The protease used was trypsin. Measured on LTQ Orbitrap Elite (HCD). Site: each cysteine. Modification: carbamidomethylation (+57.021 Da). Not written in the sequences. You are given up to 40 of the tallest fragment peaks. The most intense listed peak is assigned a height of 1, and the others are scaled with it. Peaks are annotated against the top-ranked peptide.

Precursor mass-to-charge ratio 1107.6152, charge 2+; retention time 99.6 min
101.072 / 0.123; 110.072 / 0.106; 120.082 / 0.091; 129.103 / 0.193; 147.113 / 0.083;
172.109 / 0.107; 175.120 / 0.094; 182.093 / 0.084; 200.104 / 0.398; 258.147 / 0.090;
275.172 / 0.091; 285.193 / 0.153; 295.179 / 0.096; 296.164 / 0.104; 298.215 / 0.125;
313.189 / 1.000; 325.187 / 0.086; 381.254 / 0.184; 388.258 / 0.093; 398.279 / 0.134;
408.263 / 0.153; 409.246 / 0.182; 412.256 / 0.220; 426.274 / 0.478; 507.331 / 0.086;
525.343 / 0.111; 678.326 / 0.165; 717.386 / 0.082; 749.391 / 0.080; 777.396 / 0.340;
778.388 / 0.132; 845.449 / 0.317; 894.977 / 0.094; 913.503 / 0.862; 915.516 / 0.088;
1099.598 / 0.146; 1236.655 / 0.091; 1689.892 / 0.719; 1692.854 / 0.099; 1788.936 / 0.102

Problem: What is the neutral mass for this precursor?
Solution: Taking the proton mass 1.00728 off the m/z and then multiplying by 2 gives 2213.216 Da.

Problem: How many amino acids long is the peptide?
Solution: 20 residues.

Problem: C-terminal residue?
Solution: Lysine, symbol K.

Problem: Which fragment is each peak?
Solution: a1+ (101.072); imm(H) (110.072); y1-H2O+ (129.103); y1+ (147.113); a2+ (172.109); b2-H2O+ (182.093); b2+ (200.104); y2-NH3+ (258.147); y2+ (275.172); a3+ (285.193); b3-H2O+ (295.179); b3-NH3+ (296.164); int ALI (298.215); b3+ (313.189); int PIN (325.187); y3+ (388.258); a4+ (398.279); b4-H2O+ (408.263); b4-NH3+ (409.246); b4+ (426.274); b5-H2O+ (507.331); b5+ (525.343); int PINESH (678.326); y6+ (717.386); y15++ (845.449); y16++ (894.977); y8+ (913.503); y11+ (1236.655); y15+ (1689.892)

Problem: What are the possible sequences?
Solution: QALIVPINESHVPVAEELQK - 0.98

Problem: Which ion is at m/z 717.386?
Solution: It is y6+ at m/z 717.386: the last 6 residues (AEELQK), charge 1+.

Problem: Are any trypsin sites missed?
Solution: Count: 0.

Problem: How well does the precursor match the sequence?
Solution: A theoretical m/z of 1107.6101 puts the error at +4.6 ppm.

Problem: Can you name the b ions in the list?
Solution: b2, b3, b4 and b5.